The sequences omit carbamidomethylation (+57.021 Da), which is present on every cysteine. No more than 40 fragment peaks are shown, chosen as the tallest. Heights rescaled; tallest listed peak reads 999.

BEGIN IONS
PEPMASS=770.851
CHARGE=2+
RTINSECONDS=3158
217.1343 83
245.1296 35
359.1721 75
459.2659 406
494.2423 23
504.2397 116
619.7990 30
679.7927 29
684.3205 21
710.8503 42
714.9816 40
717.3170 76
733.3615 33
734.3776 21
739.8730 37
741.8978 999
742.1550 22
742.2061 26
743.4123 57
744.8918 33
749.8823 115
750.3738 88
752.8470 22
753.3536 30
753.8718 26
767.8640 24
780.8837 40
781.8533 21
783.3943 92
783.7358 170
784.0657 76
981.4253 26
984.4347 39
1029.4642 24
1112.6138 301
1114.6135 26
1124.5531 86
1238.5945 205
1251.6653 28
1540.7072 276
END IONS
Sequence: IAPDYGSPEFGEMK
Confidence: 0.60
Competing matches: something else (0.40)
Neutral mass: 1539.687 Da
Assigned peaks: 981.4253 y9; 1540.7072 p

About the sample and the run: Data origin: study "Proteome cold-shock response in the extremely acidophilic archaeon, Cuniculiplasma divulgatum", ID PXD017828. Taxon: Cuniculiplasma divulgatum. Sample details: strain: S5 (JCM 30642T); material: cells; medium: modified DSMZ medium 88. Proteolysis was carried out with trypsin.